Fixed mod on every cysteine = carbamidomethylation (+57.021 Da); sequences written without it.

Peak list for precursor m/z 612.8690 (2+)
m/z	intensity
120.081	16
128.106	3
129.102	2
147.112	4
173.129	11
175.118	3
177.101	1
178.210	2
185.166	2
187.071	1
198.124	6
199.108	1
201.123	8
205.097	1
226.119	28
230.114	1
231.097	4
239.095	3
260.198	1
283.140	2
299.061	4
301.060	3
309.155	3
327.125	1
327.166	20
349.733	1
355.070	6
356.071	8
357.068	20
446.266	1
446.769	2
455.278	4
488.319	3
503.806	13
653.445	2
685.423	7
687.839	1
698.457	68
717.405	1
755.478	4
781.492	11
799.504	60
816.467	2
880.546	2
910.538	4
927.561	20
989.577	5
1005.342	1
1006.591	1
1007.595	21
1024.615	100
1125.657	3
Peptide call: VTPQTPLTVLR
Assignment confidence: confident
Modified residues: none | Formula: C55H97N15O16 | Precursor error: -0.3 ppm | Backbone bonds with an ion: 7 of 10 | Measured neutral mass: 1223.723 Da
Ions assigned: 173.129 [a2]; 175.118 [y1]; 198.124 [int(PQ-CO)]; 199.108 [int(TP)]; 201.123 [b2]; 226.119 [int(PQ)]; 230.114 [int(QT)]; 309.155 [int(TPQ-H2O)]; 327.166 [int(TPQ)]; 349.733 [y6++]; 455.278 [y8-H2O++]; 488.319 [y4]; 503.806 [y9-H2O++]; 698.457 [y6]; 781.492 [y7-H2O]; 799.504 [y7]; 910.538 [y8-NH3]; 927.561 [y8]; 1007.595 [y9-NH3]; 1024.615 [y9]; 1125.657 [y10]

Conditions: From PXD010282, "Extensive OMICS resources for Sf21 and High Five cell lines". The study covers Spodoptera frugiperda and Trichoplusia ni. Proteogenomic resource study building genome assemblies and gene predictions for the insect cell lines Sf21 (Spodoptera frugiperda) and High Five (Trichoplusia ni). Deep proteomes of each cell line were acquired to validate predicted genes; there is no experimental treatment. The sample: strain: High Five; material: cells; extract: tryptic peptides, high pH reversed-phase prefractionated; method: MaxQuant Andromeda peak list, HCD FTMS. Proteolysis: trypsin. Where isotope peaks gave a fragment's charge, it was converted to its singly charged m/z.